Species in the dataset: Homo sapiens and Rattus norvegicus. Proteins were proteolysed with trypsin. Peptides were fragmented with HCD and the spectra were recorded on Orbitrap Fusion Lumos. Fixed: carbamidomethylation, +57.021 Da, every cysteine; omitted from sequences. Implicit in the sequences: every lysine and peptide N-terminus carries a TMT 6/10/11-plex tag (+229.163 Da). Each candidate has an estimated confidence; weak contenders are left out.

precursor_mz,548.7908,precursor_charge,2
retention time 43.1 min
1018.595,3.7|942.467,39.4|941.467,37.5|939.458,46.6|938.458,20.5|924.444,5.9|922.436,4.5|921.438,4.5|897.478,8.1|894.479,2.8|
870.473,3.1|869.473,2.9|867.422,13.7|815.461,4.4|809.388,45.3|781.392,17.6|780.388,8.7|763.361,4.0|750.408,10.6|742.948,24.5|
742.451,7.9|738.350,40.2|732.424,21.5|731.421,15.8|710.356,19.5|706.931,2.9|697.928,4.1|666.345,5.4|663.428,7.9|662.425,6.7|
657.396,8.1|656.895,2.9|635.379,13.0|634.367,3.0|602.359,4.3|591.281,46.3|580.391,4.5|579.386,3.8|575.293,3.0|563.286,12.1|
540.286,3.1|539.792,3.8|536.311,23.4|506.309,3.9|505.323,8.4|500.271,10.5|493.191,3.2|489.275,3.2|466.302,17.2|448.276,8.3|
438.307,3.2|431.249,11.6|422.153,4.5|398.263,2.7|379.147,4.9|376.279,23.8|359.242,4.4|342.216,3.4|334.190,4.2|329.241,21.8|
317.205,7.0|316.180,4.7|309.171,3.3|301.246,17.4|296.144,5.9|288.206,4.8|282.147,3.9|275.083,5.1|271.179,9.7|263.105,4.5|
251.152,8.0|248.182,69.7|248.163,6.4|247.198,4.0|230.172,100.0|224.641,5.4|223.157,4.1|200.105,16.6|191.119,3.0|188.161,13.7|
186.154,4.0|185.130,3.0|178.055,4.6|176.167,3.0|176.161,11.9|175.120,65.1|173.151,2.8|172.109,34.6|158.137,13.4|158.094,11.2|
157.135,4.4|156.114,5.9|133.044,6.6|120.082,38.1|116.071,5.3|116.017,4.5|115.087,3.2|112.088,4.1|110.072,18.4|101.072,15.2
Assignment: SNCFAIR
Confidence: almost certain, 99%
Molecular formula: C44[13C]4H78N13[15N]O13S
Calculated monoisotopic mass: 1095.5698 Da
Mass error: -2.5 ppm
Share of listed intensity explained: 39%
Organism: Homo sapiens
Precursor neutral mass: 1095.567 Da
Termini: one end was not made by the enzyme
Peak assignments:
175.120	y1
288.206	y2
359.242	y3
506.309	y4
666.345	y5
780.388	y6
317.205	b1
431.249	b2
591.281	b3
738.350	b4
809.388	b5
158.094	y1-17
271.179	y2-17
342.216	y3-17
763.361	y6-17
563.286	a3
710.356	a4
781.392	a5
539.792	precursor-18(2+)
540.286	precursor-17(2+)
379.147	CFA internal
422.153	NCF internal
493.191	NCFA internal
112.088	imm(R-17)
120.082	imm(F)
133.044	imm(C(cam))
230.172	tag ion